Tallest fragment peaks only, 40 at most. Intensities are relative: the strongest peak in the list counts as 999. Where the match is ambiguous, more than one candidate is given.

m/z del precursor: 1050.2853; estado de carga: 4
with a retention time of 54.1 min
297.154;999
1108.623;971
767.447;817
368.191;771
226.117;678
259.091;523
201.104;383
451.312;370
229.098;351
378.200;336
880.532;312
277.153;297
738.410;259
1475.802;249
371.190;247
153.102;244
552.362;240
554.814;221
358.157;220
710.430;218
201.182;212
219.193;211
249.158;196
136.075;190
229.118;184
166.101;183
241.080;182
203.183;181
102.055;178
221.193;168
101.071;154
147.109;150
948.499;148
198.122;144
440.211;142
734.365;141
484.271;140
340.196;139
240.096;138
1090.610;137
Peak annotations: 451.312 [y1 +K(+304.21)]; 552.362 [y2 +T]; 710.430 [y4 +GT]; 767.447 [y5 +G]; 880.532 [y6 +L]; 1108.623 [y8 +PM]; 554.814 [y8²⁺]; 1475.802 [y12]; 738.410 [y12²⁺]; 277.153 [b2 +YL]; 378.200 [b3 +T]; 734.365 [b7]; 948.499 [b9 +TL]; 1090.610 [y8-H2O]; 249.158 [a2]; 198.122 [internal PQ-CO]; 201.104 [internal PM-CO]; 226.117 [internal PQ]; 229.098 [internal PM]; 229.118 [internal EV]; 241.080 [internal EE-H2O]; 259.091 [internal EE]; 297.154 [internal PQA]; 358.157 [internal EEV]; 368.191 [internal PQAA]; 371.190 [internal IEQ]; 484.271 [internal IEQI]; 101.071 [imm(Q)]; 102.055 [imm(E)]; 136.075 [imm(Y)]
Peptide: YLTPSTATLSC(+45.99)EEEVEEVIEQIIVPQAAPMLGGTTK(+304.21)
Assignment confidence: 90%
Other candidates: none found
PTMs: methylthio (MMTS) blocking on C11 and an iTRAQ 8-plex tag on K36
Elemental formula: C176[13C]7H301N42[15N]O62S3
Precursor mass error: +0.7 ppm
Bonds covered: 11 of 35
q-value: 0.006
Precursor neutral mass: 4197.112 Da

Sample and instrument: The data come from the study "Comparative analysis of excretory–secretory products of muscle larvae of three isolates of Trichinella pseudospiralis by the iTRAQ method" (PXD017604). The sample comes from Trichinella pseudospiralis. The sample: material: excretory-secretory products of muscle larvae; time: muscle larva stage; isolates mixed: USA, Australia, Russia (2 channels each). Proteolytic enzyme: trypsin. For these measurements the instrument was Q Exactive.